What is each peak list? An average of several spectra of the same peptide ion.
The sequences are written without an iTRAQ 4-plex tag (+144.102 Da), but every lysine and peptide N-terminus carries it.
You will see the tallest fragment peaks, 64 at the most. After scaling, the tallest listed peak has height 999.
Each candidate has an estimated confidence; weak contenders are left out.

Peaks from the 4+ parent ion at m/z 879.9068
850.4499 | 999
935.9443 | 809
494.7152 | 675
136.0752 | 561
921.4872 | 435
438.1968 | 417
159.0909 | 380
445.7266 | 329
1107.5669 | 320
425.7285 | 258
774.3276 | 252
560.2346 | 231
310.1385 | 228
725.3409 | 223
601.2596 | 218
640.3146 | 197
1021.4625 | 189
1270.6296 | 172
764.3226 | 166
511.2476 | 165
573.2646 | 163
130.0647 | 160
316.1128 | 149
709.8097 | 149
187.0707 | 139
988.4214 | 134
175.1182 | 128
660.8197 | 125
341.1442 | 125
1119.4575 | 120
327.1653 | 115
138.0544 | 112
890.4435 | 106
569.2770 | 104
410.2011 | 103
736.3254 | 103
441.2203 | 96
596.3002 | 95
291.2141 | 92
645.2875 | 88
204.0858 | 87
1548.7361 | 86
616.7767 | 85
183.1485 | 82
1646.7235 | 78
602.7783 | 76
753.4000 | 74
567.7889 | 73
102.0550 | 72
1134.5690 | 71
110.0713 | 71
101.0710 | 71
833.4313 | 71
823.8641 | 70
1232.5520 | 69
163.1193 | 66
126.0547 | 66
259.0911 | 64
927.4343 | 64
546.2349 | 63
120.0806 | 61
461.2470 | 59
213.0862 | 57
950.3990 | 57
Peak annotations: 175.1182 -> y(1); 441.2203 -> y(3); 569.2770 -> y(4); 640.3146 -> y(5); 753.4000 -> y(6); 850.4499 -> y(7); 425.7285 -> y(7)++; 921.4872 -> y(8); 461.2470 -> y(8)++; 1107.5669 -> y(9); 1270.6296 -> y(10); 935.9443 -> y(15)++; 988.4214 -> b(6); 494.7152 -> b(6)++; 1119.4575 -> b(7); 560.2346 -> b(7)++; 1232.5520 -> b(8); 616.7767 -> b(8)++; 645.2875 -> b(9)++; 709.8097 -> b(10)++; 774.3276 -> b(11)++; 1646.7235 -> b(12); 823.8641 -> b(12)++; 833.4313 -> y(7)-NH3; 927.4343 -> y(15)-NH3++; 890.4435 -> b(6)-H3PO4; 445.7266 -> b(6)-H3PO4++; 511.2476 -> b(7)-H3PO4++; 1134.5690 -> b(8)-H3PO4; 567.7889 -> b(8)-H3PO4++; 596.3002 -> b(9)-H3PO4++; 660.8197 -> b(10)-H3PO4++; 725.3409 -> b(11)-H3PO4++; 1548.7361 -> b(12)-H3PO4; 187.0707 -> int. GE; 213.0862 -> int. PD; 259.0911 -> int. EE; 310.1385 -> int. PPD; 316.1128 -> int. GEE; 341.1442 -> int. PDQ; 438.1968 -> int. PPDQ; 601.2596 -> int. PPDQY; 764.3226 -> int. PPDQYY; 101.0710 -> imm. Q; 102.0550 -> imm. E; 110.0713 -> imm. H; 136.0752 -> imm. Y; 159.0909 -> imm. W
Peptide candidates:
* LRS[+79.9663]YEDMIGEEVPPDQYYWAPLAQHER | 0.99
PTMs: phosphorylation on S3
Chemical formula: C152[13C]3H227N39[15N]O50PS
Calculated mass: 3515.5979 Da
Intensity explained: 86%
Bonds covered: 16 of 26
Residues whose order the peaks leave open: L1-D6, P13-Y17, H25-E26

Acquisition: In terms of species, the sample is from Mus musculus. Dissociation method: HCD.